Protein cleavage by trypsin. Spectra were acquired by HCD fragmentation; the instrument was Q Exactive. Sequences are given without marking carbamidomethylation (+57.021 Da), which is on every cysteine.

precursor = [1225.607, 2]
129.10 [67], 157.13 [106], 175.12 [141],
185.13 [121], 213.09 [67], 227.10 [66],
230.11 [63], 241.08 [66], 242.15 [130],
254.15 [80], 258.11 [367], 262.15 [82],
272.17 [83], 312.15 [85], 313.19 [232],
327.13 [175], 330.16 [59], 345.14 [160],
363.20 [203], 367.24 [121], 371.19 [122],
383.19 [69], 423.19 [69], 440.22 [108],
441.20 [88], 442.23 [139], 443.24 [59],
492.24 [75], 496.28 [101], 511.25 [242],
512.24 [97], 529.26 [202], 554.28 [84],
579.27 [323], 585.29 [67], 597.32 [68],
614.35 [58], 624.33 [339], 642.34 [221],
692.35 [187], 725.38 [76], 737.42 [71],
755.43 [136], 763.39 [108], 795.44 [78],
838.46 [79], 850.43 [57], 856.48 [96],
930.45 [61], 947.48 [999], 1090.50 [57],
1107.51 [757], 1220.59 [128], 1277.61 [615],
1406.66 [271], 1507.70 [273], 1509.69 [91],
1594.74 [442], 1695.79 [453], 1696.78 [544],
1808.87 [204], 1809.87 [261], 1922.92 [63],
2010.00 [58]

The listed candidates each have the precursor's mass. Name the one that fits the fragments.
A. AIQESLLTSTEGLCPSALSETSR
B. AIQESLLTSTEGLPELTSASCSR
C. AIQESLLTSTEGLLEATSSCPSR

Pick A, AIQESLLTSTEGLCPSALSETSR.

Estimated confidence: 99%
Peak assignments: 157.13 a2 | 175.12 y1 | 185.13 b2 | 230.11 int(QE-CO) | 242.15 int(IQ) | 258.11 int(QE) | 262.15 y2 | 312.15 int(ESL-H2O) | 313.19 b3 | 327.13 int(QES-H2O) | 330.16 int(ESL) | 345.14 int(QES) | 363.20 y3 | 371.19 int(IQE) | 442.23 b4 | 492.24 y4 | 511.25 b5-H2O | 529.26 b5 | 579.27 y5 | 585.29 int(PSALSE) | 614.35 a6 | 624.33 b6-H2O | 642.34 b6 | 692.35 y6 | 737.42 b7-H2O | 755.43 b7 | 763.39 y7 | 838.46 b8-H2O | 850.43 y8 | 856.48 b8 | 930.45 y9-NH3 | 947.48 y9 | 1107.51 y10 | 1220.59 y11 | 1277.61 y12 | 1406.66 y13 | 1507.70 y14 | 1594.74 y15 | 1695.79 y16 | 1696.78 y16 iso1 | 1808.87 y17 | 1809.87 y17 iso1